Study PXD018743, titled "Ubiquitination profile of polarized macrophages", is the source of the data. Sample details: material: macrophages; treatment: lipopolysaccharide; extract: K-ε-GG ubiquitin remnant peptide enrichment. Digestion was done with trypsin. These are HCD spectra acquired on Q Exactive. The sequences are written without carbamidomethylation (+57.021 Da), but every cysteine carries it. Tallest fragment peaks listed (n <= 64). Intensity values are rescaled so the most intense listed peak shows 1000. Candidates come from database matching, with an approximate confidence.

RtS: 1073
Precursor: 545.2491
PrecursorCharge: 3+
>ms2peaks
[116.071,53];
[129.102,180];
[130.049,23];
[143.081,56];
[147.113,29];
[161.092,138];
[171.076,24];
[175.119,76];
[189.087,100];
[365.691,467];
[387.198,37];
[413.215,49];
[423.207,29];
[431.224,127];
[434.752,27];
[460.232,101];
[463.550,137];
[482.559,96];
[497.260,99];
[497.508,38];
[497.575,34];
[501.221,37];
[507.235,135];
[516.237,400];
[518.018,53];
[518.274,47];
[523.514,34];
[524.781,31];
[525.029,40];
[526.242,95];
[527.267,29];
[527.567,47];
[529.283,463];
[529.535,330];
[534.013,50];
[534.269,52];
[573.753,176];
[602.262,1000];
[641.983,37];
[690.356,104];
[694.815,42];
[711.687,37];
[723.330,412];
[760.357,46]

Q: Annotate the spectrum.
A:
161.09 → a2
171.08 → b2-H2O
175.12 → y1
189.09 → b2
365.69 → y6++
413.22 → b3-H2O
423.21 → y7++
431.22 → b3
460.23 → y4
482.56 → y12+++
507.24 → y9-H2O++
516.24 → y9++
573.75 → y10++
602.26 → y11++
723.33 → y12++

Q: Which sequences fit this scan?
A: STK[GG]GDGEDNRPGMR
P(correct): 99%